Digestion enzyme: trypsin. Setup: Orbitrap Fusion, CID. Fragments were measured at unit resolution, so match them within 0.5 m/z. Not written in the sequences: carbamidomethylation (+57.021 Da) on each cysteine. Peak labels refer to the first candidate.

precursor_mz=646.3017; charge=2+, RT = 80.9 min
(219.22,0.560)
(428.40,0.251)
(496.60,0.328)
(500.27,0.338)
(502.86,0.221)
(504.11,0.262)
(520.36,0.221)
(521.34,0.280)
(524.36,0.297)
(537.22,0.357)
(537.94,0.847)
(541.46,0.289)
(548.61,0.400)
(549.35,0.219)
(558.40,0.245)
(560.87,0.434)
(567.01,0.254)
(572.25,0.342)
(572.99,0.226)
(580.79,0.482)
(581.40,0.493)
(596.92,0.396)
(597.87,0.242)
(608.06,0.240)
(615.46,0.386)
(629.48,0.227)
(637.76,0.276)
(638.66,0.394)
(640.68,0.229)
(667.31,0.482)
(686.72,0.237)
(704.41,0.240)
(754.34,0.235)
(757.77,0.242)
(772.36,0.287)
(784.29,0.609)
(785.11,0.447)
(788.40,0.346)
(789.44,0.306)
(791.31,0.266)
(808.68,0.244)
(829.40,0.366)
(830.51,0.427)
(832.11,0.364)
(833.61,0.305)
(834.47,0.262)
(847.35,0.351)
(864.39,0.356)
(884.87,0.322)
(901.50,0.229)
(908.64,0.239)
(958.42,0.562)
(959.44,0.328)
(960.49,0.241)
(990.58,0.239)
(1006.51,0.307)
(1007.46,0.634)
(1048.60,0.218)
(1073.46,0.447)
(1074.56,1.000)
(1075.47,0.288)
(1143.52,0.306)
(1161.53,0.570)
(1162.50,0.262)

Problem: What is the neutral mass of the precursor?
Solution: It is 1290.589 Da, since (m/z − 1.00728) × 2 gives that value.

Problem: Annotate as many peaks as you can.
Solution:
mz,ion
219.22,y(2) +SL
772.36,y(6)
1006.51,y(8) +PH
520.36,b(5)
667.31,b(6) +F
830.51,b(7) +Y
958.42,b(8) +Q
1073.46,b(9) +D
754.34,y(6)-H2O
959.44,b(8) 13C

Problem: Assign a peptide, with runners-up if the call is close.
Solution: LGDPHFYQDSL
Reliability: 99%
Lower-ranked matches: n/a

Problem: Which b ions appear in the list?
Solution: b5, b6, b7, b8 and b9.

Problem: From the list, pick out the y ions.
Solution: y2, y6 and y8.

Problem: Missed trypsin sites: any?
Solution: The peptide contains none.

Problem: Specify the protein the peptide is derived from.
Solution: Transmembrane protein 138 (TMEM138, Q9NPI0), residues 141 to 151.